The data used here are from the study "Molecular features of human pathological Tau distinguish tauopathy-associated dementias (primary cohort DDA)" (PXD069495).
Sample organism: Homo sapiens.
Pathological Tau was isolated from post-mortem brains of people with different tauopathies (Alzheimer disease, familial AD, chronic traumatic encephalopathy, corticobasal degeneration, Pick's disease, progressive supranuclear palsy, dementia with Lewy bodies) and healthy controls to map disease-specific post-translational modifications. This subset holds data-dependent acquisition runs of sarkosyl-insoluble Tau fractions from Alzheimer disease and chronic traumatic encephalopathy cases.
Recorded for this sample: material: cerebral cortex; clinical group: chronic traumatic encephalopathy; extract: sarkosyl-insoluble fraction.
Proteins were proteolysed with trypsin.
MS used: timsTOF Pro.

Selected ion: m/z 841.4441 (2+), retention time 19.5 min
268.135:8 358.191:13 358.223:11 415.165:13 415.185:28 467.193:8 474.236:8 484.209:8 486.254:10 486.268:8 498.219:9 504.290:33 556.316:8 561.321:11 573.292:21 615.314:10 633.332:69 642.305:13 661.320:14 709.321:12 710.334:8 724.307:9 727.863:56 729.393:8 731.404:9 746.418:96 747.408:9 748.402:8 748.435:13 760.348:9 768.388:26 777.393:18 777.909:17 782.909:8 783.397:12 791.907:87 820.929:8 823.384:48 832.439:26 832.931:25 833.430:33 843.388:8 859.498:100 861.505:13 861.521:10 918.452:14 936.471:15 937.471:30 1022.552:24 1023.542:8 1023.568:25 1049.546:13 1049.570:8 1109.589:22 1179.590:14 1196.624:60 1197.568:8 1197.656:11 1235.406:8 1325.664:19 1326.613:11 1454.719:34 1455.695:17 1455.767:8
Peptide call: VKEESSYILESNRK
Probability correct: 0.99
PTMs: none
Precursor error: +3.2 ppm
Matched intensity: 68%
Bond coverage: 11 of 13
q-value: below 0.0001
Taxon: Homo sapiens
Observed mass: 1680.874 Da
Fragment assignments:
268.135 8 ?
358.191 13 ?
358.223 11 ?
415.165 13 ?
415.185 28 ?
467.193 8 ?
474.236 8 ?
484.209 8 ?
486.254 10 b4
486.268 8 ?
498.219 9 ?
504.290 33 y4
556.316 8 ?
561.321 11 ?
573.292 21 b5
615.314 10 y5-H2O
633.332 69 y5
642.305 13 b6-H2O
661.320 14 ?
709.321 12 ?
710.334 8 ?
724.307 9 ?
727.863 56 y12++
729.393 8 y6-NH3
731.404 9 ?
746.418 96 y6
747.408 9 ?
748.402 8 ?
748.435 13 ?
760.348 9 ?
768.388 26 b13++
777.393 18 ?
777.909 17 ?
782.909 8 y13-H2O++
783.397 12 y13-NH3++
791.907 87 y13++
820.929 8 ?
823.384 48 b7
832.439 26 parent-H2O++
832.931 25 parent-NH3++
833.430 33 parent-NH3++ iso1
843.388 8 ?
859.498 100 y7
861.505 13 ?
861.521 10 ?
918.452 14 b8-H2O
936.471 15 b8
937.471 30 ?
1022.552 24 y8
1023.542 8 ?
1023.568 25 ?
1049.546 13 b9
1049.570 8 ?
1109.589 22 y9
1179.590 14 y10-NH3
1196.624 60 y10
1197.568 8 ?
1197.656 11 ?
1235.406 8 ?
1325.664 19 y11
1326.613 11 ?
1454.719 34 y12
1455.695 17 ?
1455.767 8 ?